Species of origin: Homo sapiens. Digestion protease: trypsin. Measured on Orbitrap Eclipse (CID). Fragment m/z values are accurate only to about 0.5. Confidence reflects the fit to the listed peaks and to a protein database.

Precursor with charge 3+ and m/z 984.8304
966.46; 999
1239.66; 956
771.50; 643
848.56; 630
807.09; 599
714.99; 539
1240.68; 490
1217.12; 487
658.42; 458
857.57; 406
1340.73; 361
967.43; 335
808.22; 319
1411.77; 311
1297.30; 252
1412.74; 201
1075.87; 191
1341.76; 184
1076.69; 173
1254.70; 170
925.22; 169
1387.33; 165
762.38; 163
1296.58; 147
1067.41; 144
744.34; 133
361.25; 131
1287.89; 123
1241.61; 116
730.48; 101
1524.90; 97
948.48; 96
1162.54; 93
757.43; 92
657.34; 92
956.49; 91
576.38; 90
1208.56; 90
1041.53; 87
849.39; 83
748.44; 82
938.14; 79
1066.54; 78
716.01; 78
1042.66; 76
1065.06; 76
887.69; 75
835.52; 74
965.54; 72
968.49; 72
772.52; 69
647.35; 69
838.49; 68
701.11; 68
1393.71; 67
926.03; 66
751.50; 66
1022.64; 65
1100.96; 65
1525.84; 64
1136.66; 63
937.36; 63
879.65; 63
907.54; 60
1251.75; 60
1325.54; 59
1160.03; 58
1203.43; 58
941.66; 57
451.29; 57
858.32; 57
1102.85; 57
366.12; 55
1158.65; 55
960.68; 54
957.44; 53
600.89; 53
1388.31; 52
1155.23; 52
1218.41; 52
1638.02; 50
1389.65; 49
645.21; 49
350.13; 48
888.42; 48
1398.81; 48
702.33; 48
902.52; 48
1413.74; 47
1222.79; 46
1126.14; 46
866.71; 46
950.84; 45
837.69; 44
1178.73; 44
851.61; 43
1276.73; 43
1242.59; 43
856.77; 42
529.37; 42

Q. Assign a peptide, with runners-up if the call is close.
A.
- (+304.21)-EGAC(+57.02)EDPHDLLATPTPELLLDWR (confidence 0.99)

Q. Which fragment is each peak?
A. [(361.25, "y2"), (658.42, "b9++"), (714.99, "b10++"), (762.38, "b11-H2O++"), (771.50, "b11++"), (807.09, "b12++"), (848.56, "b13-H2O++"), (857.57, "b13++"), (948.48, "b6-H2O"), (956.49, "b15++"), (966.46, "b6"), (967.43, "b6 iso1"), (1041.53, "y8"), (1126.14, "b18++"), (1239.66, "y10"), (1240.68, "y10 iso1"), (1287.89, "b21-H2O++"), (1296.58, "b21++"), (1340.73, "y11"), (1341.76, "y11 iso1"), (1389.65, "b22++"), (1411.77, "y12"), (1412.74, "y12 iso1"), (1524.90, "y13"), (1525.84, "y13 iso1"), (1638.02, "y14")]

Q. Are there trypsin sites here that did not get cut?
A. Count: 0.

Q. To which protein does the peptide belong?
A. Ubiquitin carboxyl-terminal hydrolase 19 (USP19, O94966), residues 99 to 121.

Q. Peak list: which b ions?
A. b6, b9, b10, b11, b12, b13, b15, b18, b21 and b22.

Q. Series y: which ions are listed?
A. y2, y8, y10, y11, y12, y13 and y14.